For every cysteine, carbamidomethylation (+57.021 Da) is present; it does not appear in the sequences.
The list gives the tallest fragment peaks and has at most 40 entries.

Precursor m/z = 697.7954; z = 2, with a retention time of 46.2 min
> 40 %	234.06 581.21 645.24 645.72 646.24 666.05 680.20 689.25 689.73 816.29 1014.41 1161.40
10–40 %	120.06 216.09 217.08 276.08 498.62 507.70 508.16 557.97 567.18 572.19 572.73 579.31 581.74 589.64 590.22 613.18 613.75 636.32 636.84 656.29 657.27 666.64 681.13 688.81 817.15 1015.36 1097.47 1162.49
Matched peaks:
mz,ion
234.06,y2
579.31,y5
276.08,b2
656.29,b5
816.29,b6
1014.41,b8
507.70,b8^2
1161.40,b9
581.21,b9^2
645.24,b10^2
216.09,y2-H2O
217.08,y2-NH3
689.25,prec-H2O^2
689.73,prec-NH3^2
817.15,b6 M+1
1015.36,b8 M+1
1162.49,b9 M+1
Suggested sequence: M(ox)KNHECPTFQS
Conf.: confident, 99%
Competing matches: -
Chemical formula: C57H87N17O20S2
Precursor mass error: +0.6 ppm
Bonds covered: 6 of 10
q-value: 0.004
Protein: Secreted frizzled-related protein 1 (Sfrp1, Q8C4U3)
Residues: 301-311
Precursor neutral mass: 1393.576 Da
Peptide ends: one end was not made by the enzyme
Order not fixed by the main ion series: M1-K2, N3-E5, P7-T8

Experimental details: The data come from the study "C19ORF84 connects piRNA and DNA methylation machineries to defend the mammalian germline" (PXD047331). Sample source (organism): Mus musculus. Digest: trypsin. The peptide ions were fragmented by HCD; the mass spectrometer was Orbitrap Fusion Lumos. The fragment scans are low resolution (about ±0.5 m/z).